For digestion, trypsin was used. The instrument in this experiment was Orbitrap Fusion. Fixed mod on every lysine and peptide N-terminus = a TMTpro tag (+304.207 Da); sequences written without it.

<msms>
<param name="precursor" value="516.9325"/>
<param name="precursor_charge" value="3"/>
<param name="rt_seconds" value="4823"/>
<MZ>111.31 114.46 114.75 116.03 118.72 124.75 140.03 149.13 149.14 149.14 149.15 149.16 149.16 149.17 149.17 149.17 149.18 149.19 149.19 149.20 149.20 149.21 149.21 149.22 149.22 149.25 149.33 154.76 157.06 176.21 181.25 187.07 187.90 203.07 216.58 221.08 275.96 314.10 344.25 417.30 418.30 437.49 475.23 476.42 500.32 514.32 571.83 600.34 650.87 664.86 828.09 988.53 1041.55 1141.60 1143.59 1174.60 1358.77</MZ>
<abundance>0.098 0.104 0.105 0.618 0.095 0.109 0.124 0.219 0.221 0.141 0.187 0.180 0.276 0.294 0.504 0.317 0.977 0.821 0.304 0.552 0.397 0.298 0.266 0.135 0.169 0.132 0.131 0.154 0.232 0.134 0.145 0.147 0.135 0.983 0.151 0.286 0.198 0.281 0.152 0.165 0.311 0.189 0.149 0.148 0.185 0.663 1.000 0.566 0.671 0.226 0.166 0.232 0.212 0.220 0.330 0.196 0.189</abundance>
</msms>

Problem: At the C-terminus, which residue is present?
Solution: S, serine.

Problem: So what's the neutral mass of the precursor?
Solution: 1547.776 Da, the result of (m/z minus 1.00728) times 3.

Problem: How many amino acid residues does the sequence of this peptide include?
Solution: It contains 12 residues.

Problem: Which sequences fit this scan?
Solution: LIRGPGEN(deam)GEDS
Match confidence: 99%
Runners-up: nothing close

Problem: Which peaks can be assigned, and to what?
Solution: b8^2+ 571.83, y2-H2O 203.07, b7^2+ 514.32, b9^2+ 600.34, b1 418.30, y2 221.08, b10^2+ 664.86, b3^2+ 344.25

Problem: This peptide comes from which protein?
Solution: Twinfilin-2 (Twf2, Q9Z0P5), residues 338 to 349.

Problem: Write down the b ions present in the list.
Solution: b1, b3, b7, b8, b9 and b10.